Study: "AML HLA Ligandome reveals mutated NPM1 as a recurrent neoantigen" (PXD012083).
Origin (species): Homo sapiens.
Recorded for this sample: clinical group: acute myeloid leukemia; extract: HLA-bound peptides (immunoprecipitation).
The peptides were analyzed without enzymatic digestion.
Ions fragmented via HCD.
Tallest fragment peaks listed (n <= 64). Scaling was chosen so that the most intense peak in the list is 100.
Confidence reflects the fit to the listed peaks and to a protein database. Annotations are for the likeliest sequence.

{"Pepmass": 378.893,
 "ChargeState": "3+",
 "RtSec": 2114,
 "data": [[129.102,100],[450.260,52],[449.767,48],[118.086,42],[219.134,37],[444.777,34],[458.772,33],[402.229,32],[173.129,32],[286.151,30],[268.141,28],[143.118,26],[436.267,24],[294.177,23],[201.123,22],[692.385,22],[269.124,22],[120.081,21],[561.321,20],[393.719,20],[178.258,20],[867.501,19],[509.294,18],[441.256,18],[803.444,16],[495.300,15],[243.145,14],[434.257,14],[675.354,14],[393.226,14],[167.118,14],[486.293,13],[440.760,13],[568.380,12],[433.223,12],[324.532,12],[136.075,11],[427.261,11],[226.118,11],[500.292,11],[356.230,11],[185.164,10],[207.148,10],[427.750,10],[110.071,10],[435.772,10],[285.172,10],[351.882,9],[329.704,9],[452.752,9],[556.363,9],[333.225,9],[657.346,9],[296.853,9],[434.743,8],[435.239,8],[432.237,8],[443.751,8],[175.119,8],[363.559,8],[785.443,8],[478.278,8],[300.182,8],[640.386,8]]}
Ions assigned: 118.086 [y1], 219.134 [y2], 286.151 [b2], 433.223 [b3], 561.321 [b4], 675.354 [b5], 803.444 [b6], 402.229 [b6++], 458.772 [b7++], 509.294 [b8++], 201.123 [y2-H2O], 268.141 [b2-H2O], 269.124 [b2-NH3], 657.346 [b5-H2O], 785.443 [b6-H2O], 393.226 [b6-H2O++], 393.719 [b6-NH3++], 449.767 [b7-H2O++], 450.260 [b7-NH3++], 500.292 [b8-H2O++], 243.145 [internal KN], 356.230 [internal NKI], 120.081 [immonium F]
Peptide candidates:
#1 ERFKNKITV | 0.99
Mods: none; Theoretical neutral mass: 1133.6557 Da; Bond coverage: 7 of 8; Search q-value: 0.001; Organism: Homo sapiens; Residues the ladder does not order: E1-R2